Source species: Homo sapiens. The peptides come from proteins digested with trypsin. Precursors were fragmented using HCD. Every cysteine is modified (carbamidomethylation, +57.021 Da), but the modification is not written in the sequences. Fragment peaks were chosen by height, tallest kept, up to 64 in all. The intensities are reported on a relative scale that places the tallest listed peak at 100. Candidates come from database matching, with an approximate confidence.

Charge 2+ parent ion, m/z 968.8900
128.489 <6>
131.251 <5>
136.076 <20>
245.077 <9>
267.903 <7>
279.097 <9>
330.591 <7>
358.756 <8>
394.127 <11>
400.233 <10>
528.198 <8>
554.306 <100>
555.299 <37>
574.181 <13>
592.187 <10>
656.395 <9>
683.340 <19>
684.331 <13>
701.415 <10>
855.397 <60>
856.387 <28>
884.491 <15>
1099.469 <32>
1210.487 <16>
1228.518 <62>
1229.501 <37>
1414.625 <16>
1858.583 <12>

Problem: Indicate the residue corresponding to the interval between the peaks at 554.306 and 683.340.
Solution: The spacing comes out at 129.034. That corresponds to glutamate (E), residue mass 129.043.

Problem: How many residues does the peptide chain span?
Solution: A total of 17 residues.

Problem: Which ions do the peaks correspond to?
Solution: 136.076: Imm-Y, 245.077: b(2), 279.097: int. DY, 394.127: int. DYD, 400.233: y(3), 554.306: y(5), 592.187: b(5)-H2O, 683.340: y(6), 855.397: y(8), 1099.469: y(10), 1210.487: y(11)-H2O, 1228.518: y(11), 1414.625: y(13)

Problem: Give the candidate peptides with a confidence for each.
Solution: EDYDSVEQ(+0.98)DGDEPGPQR - high, 98%

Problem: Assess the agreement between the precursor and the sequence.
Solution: Calc. m/z 968.8876, error +2.5 ppm.

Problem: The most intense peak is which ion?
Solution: Ion y(5) is the peak at m/z 554.306: the last 5 residues (PGPQR), charge 1+.